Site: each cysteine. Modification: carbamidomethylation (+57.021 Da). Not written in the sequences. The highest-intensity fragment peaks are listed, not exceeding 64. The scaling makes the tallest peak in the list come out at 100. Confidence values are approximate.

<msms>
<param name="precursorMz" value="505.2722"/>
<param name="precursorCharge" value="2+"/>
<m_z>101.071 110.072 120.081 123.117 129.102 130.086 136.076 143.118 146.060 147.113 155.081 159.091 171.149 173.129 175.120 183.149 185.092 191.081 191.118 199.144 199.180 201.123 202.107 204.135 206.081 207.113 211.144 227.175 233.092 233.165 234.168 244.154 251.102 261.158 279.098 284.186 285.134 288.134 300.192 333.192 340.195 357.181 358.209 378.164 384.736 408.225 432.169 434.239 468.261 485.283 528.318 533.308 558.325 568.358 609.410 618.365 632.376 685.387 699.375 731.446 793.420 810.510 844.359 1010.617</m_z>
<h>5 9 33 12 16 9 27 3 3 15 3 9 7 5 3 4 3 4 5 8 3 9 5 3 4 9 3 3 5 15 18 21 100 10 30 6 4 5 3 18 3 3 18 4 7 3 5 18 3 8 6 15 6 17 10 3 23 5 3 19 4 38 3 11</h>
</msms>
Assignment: DYVVVTWK
ID confidence: 0.99
Other possibilities: none close
Modified residues: none; Chemical formula: C49H72N10O13; Error: +1.8 ppm; Bond coverage: 6 of 7; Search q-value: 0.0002; From protein: Myomesin 1A (skelemin) (myom1a, A0A8M1NUG4); Taxon: Danio rerio; Neutral mass: 1008.530 Da; Stretches of unproven order: D1-Y2
Interpreted peaks: 147.113 y1; 333.192 y2; 434.239 y3; 533.308 y4; 632.376 y5; 731.446 y6; 279.098 b2; 378.164 b3; 129.102 y1-H2O; 130.086 y1-NH3; 251.102 a2; 171.149 int. VV-CO; 173.129 int. VT-CO; 199.144 int. VV; 201.123 int. VT; 288.134 int. TW; 300.192 int. VVT; 136.076 imm Y; 159.091 imm W

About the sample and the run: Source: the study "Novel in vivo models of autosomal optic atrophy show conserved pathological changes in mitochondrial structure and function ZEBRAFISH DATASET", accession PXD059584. Sample source (organism): Danio rerio. Sample conditions: material: larval heads. Digestion: trypsin. Tandem mass spectra were obtained on Q Exactive. The peak lists were processed by MaxQuant, which moves fragments of known charge to their 1+ m/z.